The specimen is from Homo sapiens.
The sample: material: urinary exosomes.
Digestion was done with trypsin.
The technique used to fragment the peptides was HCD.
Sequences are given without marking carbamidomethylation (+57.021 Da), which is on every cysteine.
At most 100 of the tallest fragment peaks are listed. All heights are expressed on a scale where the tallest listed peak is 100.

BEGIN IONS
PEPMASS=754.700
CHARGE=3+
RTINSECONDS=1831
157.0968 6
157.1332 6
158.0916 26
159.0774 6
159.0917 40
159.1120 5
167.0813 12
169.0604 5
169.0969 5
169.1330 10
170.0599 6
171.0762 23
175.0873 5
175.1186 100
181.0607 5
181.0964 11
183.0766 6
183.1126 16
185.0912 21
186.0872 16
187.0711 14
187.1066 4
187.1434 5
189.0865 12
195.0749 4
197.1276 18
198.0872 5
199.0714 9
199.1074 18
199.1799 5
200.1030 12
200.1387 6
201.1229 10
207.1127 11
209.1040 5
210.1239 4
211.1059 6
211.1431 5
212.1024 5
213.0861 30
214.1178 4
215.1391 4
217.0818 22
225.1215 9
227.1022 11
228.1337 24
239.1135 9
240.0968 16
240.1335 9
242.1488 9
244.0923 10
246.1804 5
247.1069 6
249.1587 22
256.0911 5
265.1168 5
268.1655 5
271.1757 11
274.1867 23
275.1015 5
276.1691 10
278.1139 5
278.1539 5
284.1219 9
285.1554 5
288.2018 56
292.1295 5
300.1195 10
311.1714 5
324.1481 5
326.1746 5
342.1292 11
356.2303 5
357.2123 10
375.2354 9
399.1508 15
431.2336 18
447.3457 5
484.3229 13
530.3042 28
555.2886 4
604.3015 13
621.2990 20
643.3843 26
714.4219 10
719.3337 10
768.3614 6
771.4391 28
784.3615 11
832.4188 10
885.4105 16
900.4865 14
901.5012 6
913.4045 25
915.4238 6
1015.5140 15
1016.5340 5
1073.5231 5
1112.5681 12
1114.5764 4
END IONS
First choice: TDGQLNYQAASPDEGALVNAAR at M+1 (prob. 85%) / another sequence or form (prob. 15%)
PTMs: none
Matched intensity: 31%
Cleavages seen: 10 of 21
Protein: Phospholipid-transporting ATPase IC (ATP8B1, O43520)
Observed mass: 2261.078 Da (M+1 peak)
Order not shown by the fragments: T1-D2, G3-S11, N19-A21
Peaks accounted for: 175.1186 is y1, 530.3042 is y5, 771.4391 is y8, 158.0916 is y1-NH3, 643.3843 is y6, 217.0818 is b2, 431.2336 is y4, 1015.5140 is y10, 399.1508 is int(PDEG), 900.4865 is y9, 1112.5681 is y11, 189.0865 is a2, 342.1292 is int(PDE), 714.4219 is y7, 300.1195 is int(SPD), 242.1488 is int(GAL), 199.0714 is b2-H2O, 285.1554 is int(VNA), 256.0911 is b3-H2O